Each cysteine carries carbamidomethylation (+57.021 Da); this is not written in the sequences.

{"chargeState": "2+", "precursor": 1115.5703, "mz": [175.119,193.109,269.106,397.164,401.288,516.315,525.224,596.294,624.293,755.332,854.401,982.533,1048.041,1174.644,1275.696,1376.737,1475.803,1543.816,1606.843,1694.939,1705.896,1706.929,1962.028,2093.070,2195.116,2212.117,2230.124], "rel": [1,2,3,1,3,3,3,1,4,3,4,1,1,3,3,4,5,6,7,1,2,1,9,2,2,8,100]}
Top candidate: HMGAQVMVTTGGTSLKDDILR, confident, 99%
Molecular formula: C93H160N28O31S2
Calculated monoisotopic mass: 2229.1246 Da
Error: +0.7 ppm
Matched intensity: 87%
Bonds covered: 12 of 20
Protein: RNA helicase (NEMVEDRAFT_v1g167719, A7S8H2)
Ion assignments:
| m/z | ion |
|---|---|
| 175.12 | y1+ |
| 401.29 | y3+ |
| 516.32 | y4+ |
| 1174.64 | y11+ |
| 1275.70 | y12+ |
| 1376.74 | y13+ |
| 1475.80 | y14+ |
| 1606.84 | y15+ |
| 1705.90 | y16+ |
| 1962.03 | y19+ |
| 2093.07 | y20+ |
| 269.11 | b2+ |
| 397.16 | b4+ |
| 525.22 | b5+ |
| 624.29 | b6+ |
| 755.33 | b7+ |
| 854.40 | b8+ |
| 596.29 | a6+ |
| 2230.12 | prec+ |

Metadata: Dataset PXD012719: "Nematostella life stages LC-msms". Sample species: Nematostella vectensis. Digested with trypsin. The instrument was Q Exactive. The peak lists were processed by MaxQuant, which moves fragments of known charge to their 1+ m/z.